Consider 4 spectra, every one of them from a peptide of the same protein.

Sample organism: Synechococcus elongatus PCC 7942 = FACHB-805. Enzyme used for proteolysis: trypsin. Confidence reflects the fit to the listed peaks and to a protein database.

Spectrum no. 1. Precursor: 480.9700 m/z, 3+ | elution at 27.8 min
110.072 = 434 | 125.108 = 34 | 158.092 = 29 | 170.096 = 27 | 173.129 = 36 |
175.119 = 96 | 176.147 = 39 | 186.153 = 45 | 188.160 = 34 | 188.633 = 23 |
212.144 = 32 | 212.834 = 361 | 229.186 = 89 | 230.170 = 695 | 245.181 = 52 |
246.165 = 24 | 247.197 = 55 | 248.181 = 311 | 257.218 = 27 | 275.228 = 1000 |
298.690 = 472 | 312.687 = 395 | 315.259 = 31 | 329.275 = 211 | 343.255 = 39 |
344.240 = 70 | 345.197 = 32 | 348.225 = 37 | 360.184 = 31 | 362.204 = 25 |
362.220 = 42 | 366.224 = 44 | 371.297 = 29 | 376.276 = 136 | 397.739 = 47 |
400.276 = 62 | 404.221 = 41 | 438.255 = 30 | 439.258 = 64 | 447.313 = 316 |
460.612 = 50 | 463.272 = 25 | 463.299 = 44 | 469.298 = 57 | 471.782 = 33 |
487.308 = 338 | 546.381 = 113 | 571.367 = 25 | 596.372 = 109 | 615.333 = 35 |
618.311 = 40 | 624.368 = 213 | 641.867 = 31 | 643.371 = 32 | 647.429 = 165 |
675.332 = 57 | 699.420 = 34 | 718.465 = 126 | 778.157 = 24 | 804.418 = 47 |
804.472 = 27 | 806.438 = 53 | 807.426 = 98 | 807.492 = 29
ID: (+229.16)-IGSHVATVAK(+229.16), probability 0.99
Peak annotations:
376.276  y1
447.313  y2
546.381  y3
647.429  y4
718.465  y5
343.255  b1
400.276  b2
487.308  b3
624.368  b4
312.687  b4^2
362.220  b5^2
397.739  b6^2
469.298  b3-H2O
439.258  b7-H2O^2
315.259  a1
596.372  a4
110.072  H immonium
230.170  whole tag

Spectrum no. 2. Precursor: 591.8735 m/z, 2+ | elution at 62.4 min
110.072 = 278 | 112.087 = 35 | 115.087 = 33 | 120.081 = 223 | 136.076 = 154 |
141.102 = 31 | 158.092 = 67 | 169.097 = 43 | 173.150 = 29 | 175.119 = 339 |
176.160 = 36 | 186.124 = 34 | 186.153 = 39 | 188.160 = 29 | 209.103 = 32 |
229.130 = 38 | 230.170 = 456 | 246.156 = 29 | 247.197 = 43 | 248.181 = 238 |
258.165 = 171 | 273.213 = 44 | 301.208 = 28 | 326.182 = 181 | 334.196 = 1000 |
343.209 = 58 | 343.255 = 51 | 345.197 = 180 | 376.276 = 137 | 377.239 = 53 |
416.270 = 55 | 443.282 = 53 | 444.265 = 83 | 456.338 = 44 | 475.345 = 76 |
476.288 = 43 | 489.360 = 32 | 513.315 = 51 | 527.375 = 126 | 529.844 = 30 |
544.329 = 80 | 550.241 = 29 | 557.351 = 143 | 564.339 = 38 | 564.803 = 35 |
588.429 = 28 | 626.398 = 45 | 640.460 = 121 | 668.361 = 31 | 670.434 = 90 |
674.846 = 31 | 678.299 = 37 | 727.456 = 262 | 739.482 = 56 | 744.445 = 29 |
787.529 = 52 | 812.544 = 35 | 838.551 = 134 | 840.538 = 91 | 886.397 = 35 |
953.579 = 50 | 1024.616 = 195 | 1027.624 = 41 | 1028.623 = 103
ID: (+229.16)-DVLLGLPAR, probability 0.99
Peak annotations:
175.119  y1
246.156  y2
343.209  y3
513.315  y5
626.398  y6
739.482  y7
838.551  y8
345.197  b1
444.265  b2
557.351  b3
670.434  b4
727.456  b5
840.538  b6
158.092  y1-NH3
229.130  y2-NH3
326.182  y3-NH3
416.270  a2
812.544  a6
112.087  R-NH3 immonium
230.170  whole tag

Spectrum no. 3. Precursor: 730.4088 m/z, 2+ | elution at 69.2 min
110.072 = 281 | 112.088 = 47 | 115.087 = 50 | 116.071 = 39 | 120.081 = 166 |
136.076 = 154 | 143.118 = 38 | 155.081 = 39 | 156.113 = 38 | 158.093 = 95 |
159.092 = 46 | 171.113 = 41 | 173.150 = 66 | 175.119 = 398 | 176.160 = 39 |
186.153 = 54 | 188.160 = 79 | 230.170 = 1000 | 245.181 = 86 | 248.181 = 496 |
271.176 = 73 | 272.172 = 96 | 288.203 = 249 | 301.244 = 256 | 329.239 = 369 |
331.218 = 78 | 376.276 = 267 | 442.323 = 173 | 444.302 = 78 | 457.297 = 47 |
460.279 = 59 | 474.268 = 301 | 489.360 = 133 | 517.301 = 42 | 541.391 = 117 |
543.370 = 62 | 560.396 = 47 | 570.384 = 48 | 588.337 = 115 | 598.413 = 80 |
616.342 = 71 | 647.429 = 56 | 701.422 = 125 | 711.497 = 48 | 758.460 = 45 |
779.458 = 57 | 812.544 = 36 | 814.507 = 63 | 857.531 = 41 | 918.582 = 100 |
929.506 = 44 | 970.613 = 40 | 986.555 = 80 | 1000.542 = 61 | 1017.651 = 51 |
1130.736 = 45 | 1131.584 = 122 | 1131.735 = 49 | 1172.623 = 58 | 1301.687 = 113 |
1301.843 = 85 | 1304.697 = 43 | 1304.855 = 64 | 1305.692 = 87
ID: (+229.16)-VMGALLGDGEIR, probability 0.99
Peak annotations:
175.119  y1
288.203  y2
474.268  y4
1000.542  y10
1131.584  y11
329.239  b1
460.279  b2
517.301  b3
588.337  b4
701.422  b5
814.507  b6
986.555  b8
1172.623  b10
158.093  y1-NH3
271.176  y2-NH3
301.244  a1
112.088  R-NH3 immonium
230.170  whole tag
Probable second peptide in the scan: (+229.16)-VIVGLTSAIK(+229.16), charge 2, m/z 729.99; its peaks: y1 376.276, b2 442.323, y2 489.360, b3 541.391, y3 560.396, b4 598.413, y4 647.429, b5 711.497, b6 812.544, y7 918.582, b8 970.613, y8 1017.651, y9 1130.736

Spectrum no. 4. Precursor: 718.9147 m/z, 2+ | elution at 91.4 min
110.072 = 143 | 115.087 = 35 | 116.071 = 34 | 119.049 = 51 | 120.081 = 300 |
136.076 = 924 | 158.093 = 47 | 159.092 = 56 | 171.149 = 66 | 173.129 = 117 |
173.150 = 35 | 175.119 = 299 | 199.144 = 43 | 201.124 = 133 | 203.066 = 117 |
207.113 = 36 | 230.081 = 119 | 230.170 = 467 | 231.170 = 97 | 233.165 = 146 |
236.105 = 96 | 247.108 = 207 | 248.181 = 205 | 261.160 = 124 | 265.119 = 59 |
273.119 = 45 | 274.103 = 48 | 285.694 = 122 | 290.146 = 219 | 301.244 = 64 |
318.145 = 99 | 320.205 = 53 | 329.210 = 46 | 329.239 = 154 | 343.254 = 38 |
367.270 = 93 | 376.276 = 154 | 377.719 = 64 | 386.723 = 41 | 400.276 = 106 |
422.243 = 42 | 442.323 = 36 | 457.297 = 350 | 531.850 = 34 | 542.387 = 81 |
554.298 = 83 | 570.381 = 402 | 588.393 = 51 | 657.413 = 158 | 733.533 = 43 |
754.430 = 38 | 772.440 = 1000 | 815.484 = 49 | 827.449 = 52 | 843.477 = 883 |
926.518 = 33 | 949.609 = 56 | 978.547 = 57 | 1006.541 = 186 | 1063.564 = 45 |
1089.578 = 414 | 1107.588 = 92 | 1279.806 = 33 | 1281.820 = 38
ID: (+229.16)-VAGISDAYTVVL, probability 0.99
Peak annotations:
231.170  y2
329.239  b1
400.276  b2
457.297  b3
570.381  b4
657.413  b5
772.440  b6
843.477  b7
1006.541  b8
1107.588  b9
754.430  b6-H2O
1089.578  b9-H2O
301.244  a1
542.387  a4
815.484  a7
978.547  a8
171.149  internal VV-CO
173.129  internal IS-CO
199.144  internal VV
201.124  internal IS
203.066  internal SD
247.108  internal YT-H2O
265.119  internal YT
274.103  internal SDA
136.076  Y immonium
230.170  whole tag

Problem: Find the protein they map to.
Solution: D-3-phosphoglycerate dehydrogenase (Synpcc7942_1501, Q31N38).

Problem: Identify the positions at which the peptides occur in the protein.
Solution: IGSHVATVAK (167-176), DVLLGLPAR (318-326), VMGALLGDGEIR (446-457), VAGISDAYTVVL (535-546).

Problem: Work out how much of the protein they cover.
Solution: 43/546 residues (8%).